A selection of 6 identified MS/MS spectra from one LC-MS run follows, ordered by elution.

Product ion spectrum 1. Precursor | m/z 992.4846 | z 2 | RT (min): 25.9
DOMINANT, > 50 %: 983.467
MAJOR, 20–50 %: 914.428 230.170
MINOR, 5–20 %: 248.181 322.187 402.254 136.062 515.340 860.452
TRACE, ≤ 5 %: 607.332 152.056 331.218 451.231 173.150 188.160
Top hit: (tmt)-TALSEEEEEEREFR picked at isotope +1
Posterior probability: 99%
Calculated mass: 1981.9432 Da
Backbone bonds with an ion: 7 of 13
Precursor neutral mass: 1982.955 Da (M+1 peak)
Peak identities: whole tag at 230.170; y2 at 322.187; b1 at 331.218; b2 at 402.254; y3 at 451.231; b3 at 515.340; y4 at 607.332; b6 at 860.452; precursor-NH3 2+ at 983.467

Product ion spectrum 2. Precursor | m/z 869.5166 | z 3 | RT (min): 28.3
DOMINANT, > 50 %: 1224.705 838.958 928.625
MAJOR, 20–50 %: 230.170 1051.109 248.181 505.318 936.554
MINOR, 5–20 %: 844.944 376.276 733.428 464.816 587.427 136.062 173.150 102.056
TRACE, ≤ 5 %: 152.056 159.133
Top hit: (tmt)-K(tmt)LLDGPSTEK(tmt)DLDEK(tmt) picked at isotope +2
Posterior probability: 90%
Calculated mass: 2603.5193 Da
Backbone bonds with an ion: 5 of 14
Precursor neutral mass: 2605.528 Da (M+2 peak)
Peak identities: imm E at 102.056; whole tag at 230.170; y1 at 376.276; b4 2+ at 464.816; y2 at 505.318; b1 at 587.427; y4 at 733.428; y11 2+ at 838.958; b4 at 928.625; b11 2+ at 936.554

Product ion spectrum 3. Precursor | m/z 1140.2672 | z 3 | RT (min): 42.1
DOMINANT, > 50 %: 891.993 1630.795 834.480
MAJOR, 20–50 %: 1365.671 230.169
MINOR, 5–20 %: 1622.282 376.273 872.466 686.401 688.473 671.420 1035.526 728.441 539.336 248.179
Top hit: (tmt)-TK(tmt)PIWTRNPDDITQEEYGEFYK(tmt) picked at isotope +1
Posterior probability: 85%
Other contenders: other (15%)
Calculated mass: 3416.7861 Da
Backbone bonds with an ion: 10 of 21
Precursor neutral mass: 3417.780 Da (M+1 peak)
Peak identities: whole tag at 230.169; y1 at 376.273; y2 at 539.336; b7 2+ at 671.420; y3 at 686.401; b2 at 688.473; b8 2+ at 728.441; b10 2+ at 834.480; y5 at 872.466; b11 2+ at 891.993; y6 at 1035.526

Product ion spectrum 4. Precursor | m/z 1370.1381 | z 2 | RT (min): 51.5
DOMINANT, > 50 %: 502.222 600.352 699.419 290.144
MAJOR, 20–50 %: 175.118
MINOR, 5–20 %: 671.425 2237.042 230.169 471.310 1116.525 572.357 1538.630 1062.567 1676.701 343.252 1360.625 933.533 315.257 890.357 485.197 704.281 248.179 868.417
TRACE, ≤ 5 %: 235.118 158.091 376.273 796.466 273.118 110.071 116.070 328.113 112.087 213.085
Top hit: (tmt)-LQEVPHEGPMC(cam)DLLWSDPDDR picked at isotope +1
Posterior probability: 99%
Calculated mass: 2737.2679 Da
Backbone bonds with an ion: 14 of 20
Precursor neutral mass: 2738.262 Da (M+1 peak)
Peak identities: imm H at 110.071; imm R-NH3 at 112.087; y1-NH3 at 158.091; y1 at 175.118; internal-DP at 213.085; whole tag at 230.169; internal-PH at 235.118; y2-NH3 at 273.118; y2 at 290.144; a1 at 315.257; internal-DPD at 328.113; b1 at 343.252; b2 at 471.310; y4-NH3 at 485.197; y4 at 502.222; a3 at 572.357; b3 at 600.352; a4 at 671.425; b4 at 699.419; y6 at 704.281; b5 at 796.466; b13 2+ at 868.417; y7 at 890.357; b6 at 933.533; b7 at 1062.567; y9 at 1116.525; precursor-H2O 2+ at 1360.625; y14 at 1676.701; b17 at 2237.042

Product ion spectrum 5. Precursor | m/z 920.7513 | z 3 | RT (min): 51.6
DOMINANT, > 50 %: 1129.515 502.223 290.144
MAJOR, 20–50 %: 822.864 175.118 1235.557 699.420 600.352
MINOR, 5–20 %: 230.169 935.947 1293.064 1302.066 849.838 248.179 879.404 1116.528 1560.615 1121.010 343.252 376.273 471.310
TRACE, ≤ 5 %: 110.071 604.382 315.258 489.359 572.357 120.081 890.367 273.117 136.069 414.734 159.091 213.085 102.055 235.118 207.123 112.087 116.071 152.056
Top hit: (tmt)-LQEVPHEGPMC(cam)DLLWSDPDDR, carrying a sodium ion in place of a proton (+21.982 Da) at an undetermined site
Posterior probability: 90%
Precursor neutral mass: 2759.232 Da
Peak identities: imm E at 102.055; imm H at 110.071; imm R-NH3 at 112.087; imm W at 159.091; y1 at 175.118; internal-PH-CO at 207.123; internal-DP at 213.085; whole tag at 230.169; internal-PH at 235.118; y2-NH3 at 273.117; y2 at 290.144; a1 at 315.258; b1 at 343.252; b2 at 471.310; y4 at 502.223; a3 at 572.357; b3 at 600.352; b4 at 699.420; b12 2+ at 822.864; y14 2+ at 849.838; b13 2+ at 879.404; y7 at 890.367; b14 2+ at 935.947; y9 at 1116.528; b17-H2O 2+ at 1121.010

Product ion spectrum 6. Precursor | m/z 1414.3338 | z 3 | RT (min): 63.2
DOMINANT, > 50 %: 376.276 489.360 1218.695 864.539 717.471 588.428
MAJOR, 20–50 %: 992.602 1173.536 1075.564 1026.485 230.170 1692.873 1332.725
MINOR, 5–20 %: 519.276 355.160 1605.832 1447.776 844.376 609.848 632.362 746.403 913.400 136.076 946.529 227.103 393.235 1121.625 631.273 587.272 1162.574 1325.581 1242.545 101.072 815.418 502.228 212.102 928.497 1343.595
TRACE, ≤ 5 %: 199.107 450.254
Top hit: (tmt)-YGS(ph)LNSLESTSSSGIGSYSTQMSGTDNPEQFEVLK(tmt) picked at isotope +2
Posterior probability: 95%
Calculated mass: 4237.9656 Da
Backbone bonds with an ion: 16 of 34
Precursor neutral mass: 4239.980 Da (M+2 peak)
Peak identities: imm Q at 101.072; imm Y at 136.076; internal-PE-CO at 199.107; internal-NP at 212.102; internal-PE at 227.103; whole tag at 230.170; internal-PEQ at 355.160; y1 at 376.276; b1 at 393.235; b2 at 450.254; y2 at 489.360; internal-PEQF at 502.228; b3-H3PO4 at 519.276; y3 at 588.428; y8 2+ at 609.848; internal-PEQFE at 631.273; b4-H3PO4 at 632.362; y4 at 717.471; b5-H3PO4 at 746.403; b5 at 844.376; y5 at 864.539; b6-H2O at 913.400; b7-H3PO4 at 946.529; y6 at 992.602; b7-H2O at 1026.485; b8-H3PO4 at 1075.564; y7 at 1121.625; b9-H3PO4 at 1162.574; b8 at 1173.536; y8 at 1218.695; b9-H2O at 1242.545; y9 at 1332.725; b10-H2O at 1343.595; y10 at 1447.776; y12 at 1605.832; y13 at 1692.873

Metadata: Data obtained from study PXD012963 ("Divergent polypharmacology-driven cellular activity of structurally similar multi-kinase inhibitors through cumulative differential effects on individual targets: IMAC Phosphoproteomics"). organism=Homo sapiens. Sample details: strain: NCI-H1155; material: cells; health: lung cancer cell line; dose: 1 µM; time: 3 h; extract: IMAC phosphopeptide enrichment; tmt channels: DMSO vehicle, foretinib, cabozantinib (duplicates each). Protease used: trypsin. Which instrument? Q Exactive.